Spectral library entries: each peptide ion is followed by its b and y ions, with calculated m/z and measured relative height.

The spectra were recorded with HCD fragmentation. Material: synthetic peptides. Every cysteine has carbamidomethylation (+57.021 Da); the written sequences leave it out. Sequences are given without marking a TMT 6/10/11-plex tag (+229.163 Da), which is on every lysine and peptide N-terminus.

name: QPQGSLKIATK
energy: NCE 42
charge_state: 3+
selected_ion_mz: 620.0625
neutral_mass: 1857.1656
peak_mz: [1275.840, 1018.703, 750.979, 741.956, 727.394, 702.453, 691.432, 661.445, 655.913, 640.362, 638.424, 609.913, 599.371, 583.340, 566.397, 548.361, 509.855, 477.323, 376.276, 358.229]
ab: [30, 30, 590, 40, 40, 100, 30, 230, 60, 30, 140, 40, 120, 50, 40, 350, 60, 230, 270, 1000]
assignment: ["y8", "y5", "y10(2+)", "b10(2+)", "b5", "y9(2+)", "b9(2+)", "y4", "b8(2+)", "b4", "y8(2+)", "y7(2+)", "b7(2+)", "b3", "y6(2+)", "y3", "y5(2+)", "y2", "y1", "b1"]

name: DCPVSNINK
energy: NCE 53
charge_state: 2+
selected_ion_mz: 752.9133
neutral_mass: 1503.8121
peak_mz: [902.424, 788.381, 701.349, 603.403, 602.281, 505.228, 490.319, 376.276, 345.197]
ab: [20, 30, 60, 20, 120, 340, 80, 130, 1000]
assignment: ["b6", "b5", "b4", "y3", "b3", "b2", "y2", "y1", "b1"]

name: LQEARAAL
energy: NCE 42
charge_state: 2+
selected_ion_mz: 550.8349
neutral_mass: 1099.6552
peak_mz: [758.416, 671.393, 630.357, 600.355, 501.314, 485.288, 471.313, 449.769, 430.277, 414.250, 343.254, 274.176, 203.139, 132.102]
ab: [400, 380, 120, 1000, 790, 80, 700, 90, 100, 640, 550, 30, 220, 250]
assignment: ["y7", "b4", "y6", "b3", "y5", "b7(2+)", "b2", "b6(2+)", "y4", "b5(2+)", "b1", "y3", "y2", "y1"]

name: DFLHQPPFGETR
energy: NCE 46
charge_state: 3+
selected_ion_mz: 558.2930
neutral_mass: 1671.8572
peak_mz: [803.405, 742.409, 706.352, 609.299, 605.350, 492.266, 462.231, 435.737, 405.209, 402.206, 371.708, 353.680, 345.197, 276.167, 175.119]
ab: [230, 70, 320, 190, 780, 1000, 130, 20, 10, 30, 30, 50, 600, 270, 170]
assignment: ["y7", "b4", "y6", "y5", "b3", "b2", "y4", "b5(2+)", "y3", "y7(2+)", "b4(2+)", "y6(2+)", "b1", "y2", "y1"]

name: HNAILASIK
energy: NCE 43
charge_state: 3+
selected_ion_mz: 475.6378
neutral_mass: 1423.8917
peak_mz: [778.477, 760.513, 665.393, 647.429, 576.392, 552.309, 525.319, 489.360, 481.272, 376.276, 367.229, 333.200, 276.658, 241.140, 184.118]
ab: [20, 60, 160, 170, 240, 590, 30, 150, 440, 600, 390, 50, 690, 1000, 30]
assignment: ["b5", "y5", "b4", "y4", "y3", "b3", "b8(2+)", "y2", "b2", "y1", "b1", "b4(2+)", "b3(2+)", "b2(2+)", "b1(2+)"]

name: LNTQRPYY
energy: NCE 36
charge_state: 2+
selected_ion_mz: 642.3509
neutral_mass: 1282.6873
peak_mz: [941.448, 842.505, 827.405, 726.357, 686.403, 598.298, 558.345, 551.814, 470.282, 457.297, 442.197, 421.756, 345.145, 343.254, 182.081]
ab: [725, 116, 188, 174, 753, 130, 609, 174, 101, 681, 551, 1000, 333, 551, 101]
assignment: ["y7", "b5", "y6", "y5", "b4", "y4", "b3", "b7(2+)", "b6(2+)", "b2", "y3", "b5(2+)", "y2", "b1", "y1"]

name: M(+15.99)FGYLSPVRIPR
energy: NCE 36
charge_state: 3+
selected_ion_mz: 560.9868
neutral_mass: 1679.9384
peak_mz: [1304.747, 1157.679, 944.475, 937.594, 857.443, 824.510, 753.921, 744.359, 737.478, 705.394, 652.877, 648.852, 640.425, 581.295, 579.343, 550.832, 541.357, 469.301, 412.759, 385.256, 377.206, 369.243, 320.716, 272.172, 271.182, 175.119]
ab: [57, 38, 113, 76, 170, 189, 57, 736, 283, 38, 1000, 94, 38, 509, 453, 189, 38, 189, 302, 358, 226, 830, 38, 528, 76, 792]
assignment: ["y11", "y10", "b6", "y8", "b5", "y7", "b11(2+)", "b4", "y6", "b10(2+)", "y11(2+)", "b9(2+)", "y5", "b3", "y10(2+)", "y9(2+)", "y4", "y8(2+)", "y7(2+)", "y3", "b1", "y6(2+)", "y5(2+)", "y2", "y4(2+)", "y1"]

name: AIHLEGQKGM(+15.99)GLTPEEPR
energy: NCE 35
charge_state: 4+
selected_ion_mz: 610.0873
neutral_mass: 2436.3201
peak_mz: [1102.520, 1083.585, 978.557, 954.542, 943.996, 906.016, 898.463, 887.454, 850.498, 822.932, 798.950, 793.477, 770.440, 730.392, 728.357, 696.922, 668.411, 664.434, 627.310, 604.346, 570.664, 551.350, 532.969, 530.257, 513.962, 489.782, 464.950, 445.943, 425.753, 414.291, 401.214, 397.242, 364.682, 332.721, 314.158, 301.207, 276.179, 272.172, 175.119]
ab: [40, 20, 20, 30, 40, 40, 220, 160, 30, 200, 60, 80, 30, 100, 380, 60, 110, 100, 1000, 60, 100, 980, 320, 120, 150, 100, 240, 190, 140, 750, 150, 410, 50, 270, 320, 180, 900, 910, 120]
assignment: ["y10", "b16(2+)", "b7", "b14(2+)", "y15(2+)", "b13(2+)", "y8", "y14(2+)", "b6", "y13(2+)", "b11(2+)", "b5", "b10(2+)", "y11(2+)", "y6", "b9(2+)", "b8(2+)", "b4", "y5", "b13(3+)", "b12(3+)", "b3", "b11(3+)", "y4", "b10(3+)", "b7(2+)", "b9(3+)", "b8(3+)", "b6(2+)", "b2", "y3", "b5(2+)", "y6(2+)", "b4(2+)", "y5(2+)", "b1", "b3(2+)", "y2", "y1"]